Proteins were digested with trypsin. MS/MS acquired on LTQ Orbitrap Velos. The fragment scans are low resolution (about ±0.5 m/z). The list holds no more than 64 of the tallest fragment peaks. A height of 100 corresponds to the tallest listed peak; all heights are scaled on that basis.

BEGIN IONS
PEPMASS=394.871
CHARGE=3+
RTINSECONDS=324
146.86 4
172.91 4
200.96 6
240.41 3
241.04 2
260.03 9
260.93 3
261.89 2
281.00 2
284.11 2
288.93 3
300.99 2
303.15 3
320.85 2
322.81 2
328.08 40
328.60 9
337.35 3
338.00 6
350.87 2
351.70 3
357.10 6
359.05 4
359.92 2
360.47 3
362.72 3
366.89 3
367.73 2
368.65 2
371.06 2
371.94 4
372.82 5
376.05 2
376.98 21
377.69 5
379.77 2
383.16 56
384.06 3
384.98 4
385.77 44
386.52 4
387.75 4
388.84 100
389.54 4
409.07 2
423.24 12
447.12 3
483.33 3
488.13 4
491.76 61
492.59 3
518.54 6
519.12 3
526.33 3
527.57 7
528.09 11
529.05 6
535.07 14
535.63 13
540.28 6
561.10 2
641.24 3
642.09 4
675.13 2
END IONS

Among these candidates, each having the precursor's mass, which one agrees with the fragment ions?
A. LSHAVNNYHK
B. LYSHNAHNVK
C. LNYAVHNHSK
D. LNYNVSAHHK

Answer: A

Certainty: 99%
Annotation: y2 = 284.11, y8 3+ = 328.08, parent-H2O 3+ = 388.84, y7 2+ = 423.24, y8 2+ = 491.76, y9 2+ = 535.07